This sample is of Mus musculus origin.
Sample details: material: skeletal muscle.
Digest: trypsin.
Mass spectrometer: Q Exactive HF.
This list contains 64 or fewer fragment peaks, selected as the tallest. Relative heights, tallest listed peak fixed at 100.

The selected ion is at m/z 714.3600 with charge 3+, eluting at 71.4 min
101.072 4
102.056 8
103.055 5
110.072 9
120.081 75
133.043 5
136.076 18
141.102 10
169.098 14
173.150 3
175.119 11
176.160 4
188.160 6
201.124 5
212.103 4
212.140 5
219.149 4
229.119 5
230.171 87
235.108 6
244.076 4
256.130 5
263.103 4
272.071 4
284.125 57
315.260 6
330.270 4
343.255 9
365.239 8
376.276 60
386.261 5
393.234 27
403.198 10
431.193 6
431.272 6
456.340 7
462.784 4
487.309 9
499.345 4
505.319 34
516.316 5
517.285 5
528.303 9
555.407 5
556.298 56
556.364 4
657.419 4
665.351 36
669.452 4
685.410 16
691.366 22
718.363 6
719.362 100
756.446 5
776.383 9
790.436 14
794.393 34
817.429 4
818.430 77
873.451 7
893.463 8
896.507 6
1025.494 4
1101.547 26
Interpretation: (+229.16)-YYYVPADFVEC(+57.02)EK(+229.16)
Estimated confidence: 99%
Mods: a TMT 6/10/11-plex tag on the N-terminus, carbamidomethylation on C11 and a TMT 6/10/11-plex tag on K13
Formula: C95[13C]8H147N17[15N]2O28S
Calculated mass: 2140.0593 Da
Mass error: -0.5 ppm
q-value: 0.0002
Taxon: Mus musculus
Observed mass: 2140.058 Da
Residues whose order the peaks leave open: P5-D7
Fragment annotation: y1+ 376.276, y2+ 505.319, y3+ 665.351, y4+ 794.393, y5+ 893.463, b1+ 393.234, b2+ 556.298, b3+ 719.362, b4+ 818.430, b7+ 1101.547, y2-H2O+ 487.309, y4-H2O+ 776.383, a1+ 365.239, a2+ 528.303, a3+ 691.366, a4+ 790.436, int(PA-CO) 141.102, int(PA) 169.098, int(VE-CO) 201.124, int(VE) 229.119, int(DF-CO) 235.108, int(DF) 263.103, int(PAD) 284.125, int(PADF) 431.193, imm. E 102.056, imm. F 120.081, imm. C(cam) 133.043, imm. Y 136.076, cleaved tag 230.171